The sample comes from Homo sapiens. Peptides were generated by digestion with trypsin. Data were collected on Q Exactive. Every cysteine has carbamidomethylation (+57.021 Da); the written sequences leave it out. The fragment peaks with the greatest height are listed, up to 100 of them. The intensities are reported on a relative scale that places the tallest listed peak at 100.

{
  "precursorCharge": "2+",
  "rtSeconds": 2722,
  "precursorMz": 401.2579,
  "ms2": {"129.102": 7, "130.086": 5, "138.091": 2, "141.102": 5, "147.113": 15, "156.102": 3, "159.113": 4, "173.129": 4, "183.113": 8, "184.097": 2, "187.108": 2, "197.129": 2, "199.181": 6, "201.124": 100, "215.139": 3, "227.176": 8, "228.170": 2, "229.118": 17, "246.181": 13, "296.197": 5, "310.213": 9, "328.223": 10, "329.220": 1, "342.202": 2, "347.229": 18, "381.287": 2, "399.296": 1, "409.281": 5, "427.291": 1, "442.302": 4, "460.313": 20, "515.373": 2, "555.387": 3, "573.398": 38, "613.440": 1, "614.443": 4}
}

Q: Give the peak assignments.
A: 201.124: a2, 573.398: y5, 460.313: y4, 347.229: y3, 229.118: b2, 147.113: y1, 246.181: y2, 328.223: int(LLT), 310.213: int(LLT-H2O), 227.176: int(LL), 129.102: y1-H2O, 199.181: int(LL-CO), 130.086: y1-NH3, 442.302: y4-H2O, 555.387: y5-H2O, 215.139: int(LT), 228.170: y2-H2O, 342.202: b3, 197.129: int(LT-H2O), 329.220: y3-H2O, 427.291: int(LLTV)

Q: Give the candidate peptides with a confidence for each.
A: DLLLTVK
Reliability: confident
Other possibilities: none

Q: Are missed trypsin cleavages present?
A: No missed cleavages.

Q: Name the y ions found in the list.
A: y1, y2, y3, y4 and y5.

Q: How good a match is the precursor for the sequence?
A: Taking 401.2577 as the calculated m/z, the error equals +0.6 ppm.

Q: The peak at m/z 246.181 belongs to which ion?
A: m/z 246.181: y2, the last 2 residues (VK), charge 1+.